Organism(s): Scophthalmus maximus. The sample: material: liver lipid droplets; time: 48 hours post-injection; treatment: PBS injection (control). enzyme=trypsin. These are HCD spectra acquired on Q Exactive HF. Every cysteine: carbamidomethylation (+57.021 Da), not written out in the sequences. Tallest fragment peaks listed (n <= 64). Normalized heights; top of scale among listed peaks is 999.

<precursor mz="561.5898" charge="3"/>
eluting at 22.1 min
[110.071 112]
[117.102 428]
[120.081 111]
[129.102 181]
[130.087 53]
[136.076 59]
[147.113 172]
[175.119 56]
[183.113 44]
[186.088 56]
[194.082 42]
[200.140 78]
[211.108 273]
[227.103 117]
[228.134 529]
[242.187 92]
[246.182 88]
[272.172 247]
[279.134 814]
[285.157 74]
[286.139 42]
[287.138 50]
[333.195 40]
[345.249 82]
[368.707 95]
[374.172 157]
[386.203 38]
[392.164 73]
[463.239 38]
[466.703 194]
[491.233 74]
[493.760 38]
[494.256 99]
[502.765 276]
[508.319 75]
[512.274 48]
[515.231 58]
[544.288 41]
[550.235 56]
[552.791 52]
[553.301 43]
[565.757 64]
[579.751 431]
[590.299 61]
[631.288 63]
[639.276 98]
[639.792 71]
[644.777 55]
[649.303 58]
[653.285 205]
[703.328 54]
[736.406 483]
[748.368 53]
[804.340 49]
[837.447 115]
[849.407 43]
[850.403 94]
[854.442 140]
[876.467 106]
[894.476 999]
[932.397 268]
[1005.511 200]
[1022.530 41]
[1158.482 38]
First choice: GQQHSHEQPEFVPY
Estimated probability: 99%
Modifications: none
Explained intensity: 28%
Order not fixed by the main ion series: G1-Q2, Q3-E7, P13-Y14
Labelled peaks:
m/z 279.134: y2
m/z 186.088: b2
m/z 804.340: b7
m/z 932.397: b8
m/z 466.703: b8²⁺
m/z 515.231: b9²⁺
m/z 579.751: b10²⁺
m/z 653.285: b11²⁺
m/z 644.777: b11-NH3²⁺
m/z 374.172: internal PEF
m/z 110.071: immonium H
m/z 120.081: immonium F
m/z 136.076: immonium Y